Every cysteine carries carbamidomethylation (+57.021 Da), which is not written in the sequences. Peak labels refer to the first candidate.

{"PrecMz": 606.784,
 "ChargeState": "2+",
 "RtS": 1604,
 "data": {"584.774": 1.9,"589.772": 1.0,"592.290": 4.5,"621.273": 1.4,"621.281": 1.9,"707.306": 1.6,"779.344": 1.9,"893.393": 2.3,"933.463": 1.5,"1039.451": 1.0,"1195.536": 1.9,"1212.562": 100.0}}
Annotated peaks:
- y6, 592.290
- b4, 621.281
- y7, 707.306
- b6, 779.344
- y8, 893.393
- precursor, 1212.562
Interpretation: YRWDGTMAGR (probable, 90%)
Mods: none
Theoretical neutral mass: 1211.5506 Da
Explained intensity: 93%
Backbone bonds with an ion: 4 of 9
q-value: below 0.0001
Protein's organism: Chryseobacterium nematophagum
Order taken from the database: Y1-R2, G5-T6, M7-R10

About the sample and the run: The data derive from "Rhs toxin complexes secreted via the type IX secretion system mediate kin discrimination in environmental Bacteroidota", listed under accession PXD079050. The sample was sourced from Chryseobacterium nematophagum. The sample: material: culture supernatant (secreted proteins); genotype: wild type; time: overnight culture; extract: TCA precipitation. The proteins had been digested by trypsin. Data were collected on timsTOF HT.